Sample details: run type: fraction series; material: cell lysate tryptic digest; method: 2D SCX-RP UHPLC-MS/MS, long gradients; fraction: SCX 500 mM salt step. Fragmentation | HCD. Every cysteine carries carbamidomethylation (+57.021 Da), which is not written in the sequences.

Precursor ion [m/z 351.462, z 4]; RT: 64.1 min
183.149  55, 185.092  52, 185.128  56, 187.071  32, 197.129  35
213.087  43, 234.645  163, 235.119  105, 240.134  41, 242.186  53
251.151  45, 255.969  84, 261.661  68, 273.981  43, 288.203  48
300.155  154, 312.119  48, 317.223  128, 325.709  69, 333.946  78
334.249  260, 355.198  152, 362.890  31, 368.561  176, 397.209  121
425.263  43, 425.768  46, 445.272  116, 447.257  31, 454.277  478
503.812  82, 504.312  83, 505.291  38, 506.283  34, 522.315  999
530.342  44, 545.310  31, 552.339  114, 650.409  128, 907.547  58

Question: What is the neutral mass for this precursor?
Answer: A neutral mass of 1401.819 Da follows from (m/z − 1.00728) × 4.

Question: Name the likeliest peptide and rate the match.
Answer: LADPVGSLKPHLR
Certainty: near certain

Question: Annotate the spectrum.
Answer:
int(DP-CO)	185.092
b2	185.128
int(AD)	187.071
int(PV)	197.129
int(DP)	213.087
int(PH)	235.119
int(LK)	242.186
int(HL)	251.151
y4++	261.661
y2	288.203
b3	300.155
y5++	325.709
y10+++	368.561
b4	397.209
y3	425.263
y7++	425.768
y8-H2O++	445.272
y8++	454.277
y9++	503.812
y9++ isotope	504.312
y4-NH3	505.291
y4	522.315
y10++	552.339
y5	650.409
y8	907.547

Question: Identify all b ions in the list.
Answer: b2, b3 and b4.

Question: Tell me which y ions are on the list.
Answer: y2, y3, y4, y5, y7, y8, y9 and y10.

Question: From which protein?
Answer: Transcription factor Jun (JUN, P05412), residues 42 to 54.